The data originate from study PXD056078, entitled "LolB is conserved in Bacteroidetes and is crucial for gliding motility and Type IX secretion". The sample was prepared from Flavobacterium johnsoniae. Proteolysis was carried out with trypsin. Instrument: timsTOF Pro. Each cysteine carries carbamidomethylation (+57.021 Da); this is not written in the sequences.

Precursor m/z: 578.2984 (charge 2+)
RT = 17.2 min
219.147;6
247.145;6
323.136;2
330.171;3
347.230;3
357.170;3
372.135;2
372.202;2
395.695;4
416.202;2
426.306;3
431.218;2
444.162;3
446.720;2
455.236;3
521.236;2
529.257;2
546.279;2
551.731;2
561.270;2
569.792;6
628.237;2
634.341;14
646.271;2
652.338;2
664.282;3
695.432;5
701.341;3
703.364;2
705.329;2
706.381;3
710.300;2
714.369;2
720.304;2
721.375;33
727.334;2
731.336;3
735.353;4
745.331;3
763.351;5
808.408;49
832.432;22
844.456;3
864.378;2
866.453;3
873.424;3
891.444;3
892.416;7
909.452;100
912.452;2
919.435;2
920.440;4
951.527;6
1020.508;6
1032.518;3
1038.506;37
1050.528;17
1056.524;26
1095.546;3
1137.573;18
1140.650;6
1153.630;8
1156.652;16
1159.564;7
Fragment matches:
219.147  a2
247.145  b2
347.230  y3
431.218  int(TETV)
446.720  y9-NH3++
455.236  y9++
561.270  b6-H2O
569.792  parent-NH3++
634.341  y6
703.364  y7-H2O
721.375  y7
808.408  y8
891.444  y9-H2O
892.416  b9-H2O
909.452  y9
1038.506  y10-H2O
1056.524  y10
Ranked matches: {"VFTSSGTETVK": "99%"}
Modified residues: none
Formula: C50H82N12O19
Cleavages seen: 6 of 10
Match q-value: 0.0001
Protein: Lipoprotein (SAMN05444388_103246, A0A1M5KWX8)
Location: 170-180
Stretches of unproven order: G6-E8, T9-K11